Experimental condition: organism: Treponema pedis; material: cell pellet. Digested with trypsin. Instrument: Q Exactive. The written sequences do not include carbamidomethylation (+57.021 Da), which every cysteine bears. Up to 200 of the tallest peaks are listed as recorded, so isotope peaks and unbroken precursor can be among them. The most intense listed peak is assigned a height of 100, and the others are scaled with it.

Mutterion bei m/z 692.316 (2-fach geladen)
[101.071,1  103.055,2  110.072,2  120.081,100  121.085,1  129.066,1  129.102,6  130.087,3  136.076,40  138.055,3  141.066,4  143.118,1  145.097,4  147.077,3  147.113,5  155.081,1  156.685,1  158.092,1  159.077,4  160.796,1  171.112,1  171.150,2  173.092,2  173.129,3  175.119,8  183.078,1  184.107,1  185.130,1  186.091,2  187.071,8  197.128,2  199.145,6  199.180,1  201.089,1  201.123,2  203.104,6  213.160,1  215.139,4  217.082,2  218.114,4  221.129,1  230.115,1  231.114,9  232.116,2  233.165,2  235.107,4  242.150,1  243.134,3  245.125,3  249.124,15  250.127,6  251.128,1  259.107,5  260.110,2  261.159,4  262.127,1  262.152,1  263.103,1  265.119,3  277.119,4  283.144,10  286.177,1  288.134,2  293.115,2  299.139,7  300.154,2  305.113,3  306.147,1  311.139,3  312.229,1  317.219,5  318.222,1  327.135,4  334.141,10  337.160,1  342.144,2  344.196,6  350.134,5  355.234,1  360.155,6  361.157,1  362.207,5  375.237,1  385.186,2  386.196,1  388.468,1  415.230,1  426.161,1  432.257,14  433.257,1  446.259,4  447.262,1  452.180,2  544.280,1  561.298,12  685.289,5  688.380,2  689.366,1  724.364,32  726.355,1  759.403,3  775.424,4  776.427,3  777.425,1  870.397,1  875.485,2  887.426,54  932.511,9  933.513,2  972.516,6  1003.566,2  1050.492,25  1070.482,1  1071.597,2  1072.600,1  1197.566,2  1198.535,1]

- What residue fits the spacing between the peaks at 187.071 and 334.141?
  A residue mass of 147.068, that of phenylalanine (F), matches the observed gap of 147.070.

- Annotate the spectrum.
  175.119 (y1 +R); 262.152 (y2 +S); 375.237 (y3 +L); 432.257 (y4 +G); 561.298 (y5 +E); 724.364 (y6 +Y); 887.426 (y7 +Y); 1050.492 (y8 +Y); 1197.566 (y9 +F); 187.071 (b2 +AD); 334.141 (b3 +F); 158.092 (y1-NH3); 245.125 (y2-NH3); 415.230 (y4-NH3); 544.280 (y5-NH3); 870.397 (y7-NH3); 159.077 (a2); 306.147 (a3); 143.118 (GL-CO internal); 171.112 (GL internal); 173.129 (LS-CO internal); 201.123 (LS internal); 235.107 (DF-CO internal); 263.103 (DF internal); 265.119 (YE-CO internal); 283.144 (FY-CO internal); 293.115 (YE internal); 299.139 (YY-CO internal); 300.154 (EGL internal); 311.139 (FY internal); 327.135 (YY internal); 350.134 (YEG internal); 120.081 (imm(F)); 136.076 (imm(Y)); 121.085 (imm(F) isotope); 433.257 (y4 isotope)

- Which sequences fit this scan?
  {"ADFYYYEGLSR": "99%"}

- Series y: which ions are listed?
  y1, y2, y3, y4, y5, y6, y7, y8 and y9.

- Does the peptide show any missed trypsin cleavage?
  No.

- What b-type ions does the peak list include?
  b2 and b3.

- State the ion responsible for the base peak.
  mz=120.081; ion=imm(F); description=the immonium ion of phenylalanine